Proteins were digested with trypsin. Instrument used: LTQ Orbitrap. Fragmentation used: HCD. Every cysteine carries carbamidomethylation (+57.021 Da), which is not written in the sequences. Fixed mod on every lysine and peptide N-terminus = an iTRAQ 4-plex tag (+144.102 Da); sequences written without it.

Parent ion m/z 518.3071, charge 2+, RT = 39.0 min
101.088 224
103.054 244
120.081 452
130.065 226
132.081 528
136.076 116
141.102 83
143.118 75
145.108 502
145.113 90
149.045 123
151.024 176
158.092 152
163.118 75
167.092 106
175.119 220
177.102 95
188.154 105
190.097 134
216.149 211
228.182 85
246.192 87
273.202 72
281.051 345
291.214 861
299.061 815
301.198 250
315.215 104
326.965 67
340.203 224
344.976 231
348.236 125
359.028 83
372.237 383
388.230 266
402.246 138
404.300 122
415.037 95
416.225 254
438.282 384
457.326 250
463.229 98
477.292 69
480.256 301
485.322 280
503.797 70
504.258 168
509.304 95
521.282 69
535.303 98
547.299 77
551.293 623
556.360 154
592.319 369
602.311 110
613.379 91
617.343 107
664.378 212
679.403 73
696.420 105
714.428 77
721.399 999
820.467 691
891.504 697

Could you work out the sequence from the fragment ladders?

A precursor at m/z 518.3071 with charge 2+ means a neutral mass of 1034.600 Da.

For the y series, read from the C-terminus and start from water plus a proton (19.018):
y1 175.119: +156.101 = R
y 480.256: +305.137 = a stretch of undetermined residues
y 551.293: +71.037 = A
y 664.378: +113.085 = L/I
y 721.399: +57.021 = G
y 820.467: +99.068 = V
Gap between the last y ion and the whole peptide (MH+): 215.14 = A with the terminal +144.10

b series, reading in from the N-terminus, initial value a proton (1.007):
b1 216.149: +215.142 = A with the terminal +144.10
b2 315.215: +99.066 = V
b3 372.237: +57.022 = G
b4 485.322: +113.085 = L/I
b5 556.360: +71.038 = A
b6 613.379: +57.019 = G
b7 714.428: +101.049 = T
(MH+ - H2O) less the final b ion: 303.17 = maybe F + R; order not shown

Given the precursor mass, the b ion at 714.428 and the y ion at 175.119 break bonds that are 147.07 apart: F

AVGLAGTFR, calculated mass 1034.599 Da, is the peptide that was matched. Caveat: nothing in these steps tells L from I.

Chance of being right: 0.99
Matched peaks: 120.08: F immonium, 145.11: whole tag, 158.09: y1-NH3, 175.12: y1, 188.15: a1, 216.15: b1, 315.22: b2, 372.24: b3, 457.33: a4, 463.23: y4-NH3, 480.26: y4, 485.32: b4, 509.30: prec-H2O++, 551.29: y5, 556.36: b5, 613.38: b6, 664.38: y6, 696.42: b7-H2O, 714.43: b7, 721.40: y7, 820.47: y8